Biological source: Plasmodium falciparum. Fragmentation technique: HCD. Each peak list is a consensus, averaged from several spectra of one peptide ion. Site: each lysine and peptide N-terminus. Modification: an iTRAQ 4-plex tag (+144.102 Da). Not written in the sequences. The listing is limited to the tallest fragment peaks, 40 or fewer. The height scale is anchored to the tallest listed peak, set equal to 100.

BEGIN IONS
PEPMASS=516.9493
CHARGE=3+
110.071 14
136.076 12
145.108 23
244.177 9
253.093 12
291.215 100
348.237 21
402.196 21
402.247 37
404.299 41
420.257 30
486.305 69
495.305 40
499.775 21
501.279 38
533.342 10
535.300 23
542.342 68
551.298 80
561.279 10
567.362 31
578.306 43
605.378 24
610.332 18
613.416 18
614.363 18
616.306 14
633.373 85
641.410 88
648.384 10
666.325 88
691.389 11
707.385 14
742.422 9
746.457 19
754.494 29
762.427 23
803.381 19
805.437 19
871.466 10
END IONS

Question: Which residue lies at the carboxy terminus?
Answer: K (lysine).

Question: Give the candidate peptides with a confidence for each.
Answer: VLEFIHDMEK - 0.99

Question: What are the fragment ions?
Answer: 110.071 [immonium H], 145.108 [intact tag], 244.177 [b1], 253.093 [internal HD], 291.215 [y1], 402.196 [y5^2], 402.247 [y2-18], 420.257 [y2], 486.305 [b3], 499.775 [b7^2], 551.298 [y3], 605.378 [a4], 633.373 [b4], 666.325 [y4], 746.457 [b5], 803.381 [y5]

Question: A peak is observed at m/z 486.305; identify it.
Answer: m/z 486.305 corresponds to b3, i.e. the first 3 residues (VLE), charge 1+.

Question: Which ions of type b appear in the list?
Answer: b1, b3, b4, b5 and b7.

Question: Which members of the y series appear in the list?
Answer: y1, y2, y3, y4 and y5.